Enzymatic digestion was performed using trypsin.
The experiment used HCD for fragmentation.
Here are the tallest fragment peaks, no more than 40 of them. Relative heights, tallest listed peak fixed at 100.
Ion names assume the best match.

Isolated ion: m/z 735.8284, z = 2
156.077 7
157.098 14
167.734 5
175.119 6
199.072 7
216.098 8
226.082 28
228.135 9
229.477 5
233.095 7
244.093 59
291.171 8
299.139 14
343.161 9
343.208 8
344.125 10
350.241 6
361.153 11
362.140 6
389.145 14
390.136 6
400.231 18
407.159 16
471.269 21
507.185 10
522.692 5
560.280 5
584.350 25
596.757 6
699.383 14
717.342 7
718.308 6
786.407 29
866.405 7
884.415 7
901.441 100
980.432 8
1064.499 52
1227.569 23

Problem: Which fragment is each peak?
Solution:
175.119  y1+
216.098  a2+
226.082  b2-H2O+
244.093  b2+
343.208  y3+
389.145  b3-H2O+
390.136  b3-NH3+
400.231  y4+
407.159  b3+
471.269  y5+
584.350  y6+
699.383  y7+
786.407  y8+
884.415  y9-NH3+
901.441  y9+
1064.499  y10+
1227.569  y11+

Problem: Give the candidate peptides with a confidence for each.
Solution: ENYYN(deam)SDIAGPAR
Assignment confidence: almost certain

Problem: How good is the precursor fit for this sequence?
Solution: Calculated m/z: 735.8284; error: 0.0 ppm.

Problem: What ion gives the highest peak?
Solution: That's y9+ at m/z 901.441, in other words the last 9 residues (NSDIAGPAR), charge 1+.